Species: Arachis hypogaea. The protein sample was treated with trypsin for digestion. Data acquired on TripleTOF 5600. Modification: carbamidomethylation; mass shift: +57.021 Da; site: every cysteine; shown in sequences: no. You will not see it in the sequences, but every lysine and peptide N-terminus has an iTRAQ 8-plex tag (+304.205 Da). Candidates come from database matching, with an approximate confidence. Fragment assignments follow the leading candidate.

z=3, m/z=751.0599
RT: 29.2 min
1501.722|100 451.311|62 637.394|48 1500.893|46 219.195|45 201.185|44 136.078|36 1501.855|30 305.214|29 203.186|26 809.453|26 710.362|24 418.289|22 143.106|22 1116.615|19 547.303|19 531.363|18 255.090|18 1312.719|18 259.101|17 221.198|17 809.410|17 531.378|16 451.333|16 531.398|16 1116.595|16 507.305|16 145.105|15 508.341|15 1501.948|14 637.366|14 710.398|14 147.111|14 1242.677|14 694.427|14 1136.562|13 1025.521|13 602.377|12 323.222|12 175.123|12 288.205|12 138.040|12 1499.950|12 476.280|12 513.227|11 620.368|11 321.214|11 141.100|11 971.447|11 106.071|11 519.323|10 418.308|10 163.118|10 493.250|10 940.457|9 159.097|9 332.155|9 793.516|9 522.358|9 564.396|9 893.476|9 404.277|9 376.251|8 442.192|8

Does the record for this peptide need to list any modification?
Yes, the peptide bears deamidation on N7.

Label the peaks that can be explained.
imm(Y) at 136.078, cleaved tag at 305.214, y(1) at 451.311, b(2) at 476.280, a(3) at 519.323, b(3) at 547.303, y(2)-NH3 at 620.368, y(2) at 637.394, b(5) at 809.453, b(6)-NH3 at 893.476, b(7) at 1025.521, b(12) at 1501.722

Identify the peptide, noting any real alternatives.
GNAYVTN(deam)SAGNFIWK, probability 90%

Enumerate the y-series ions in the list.
y1 and y2.

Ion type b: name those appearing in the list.
b2, b3, b5, b7 and b12.

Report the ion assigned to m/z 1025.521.
The ion at m/z 1025.521 is b(7), corresponding to the first 7 residues (GNAYVTN), charge 1+.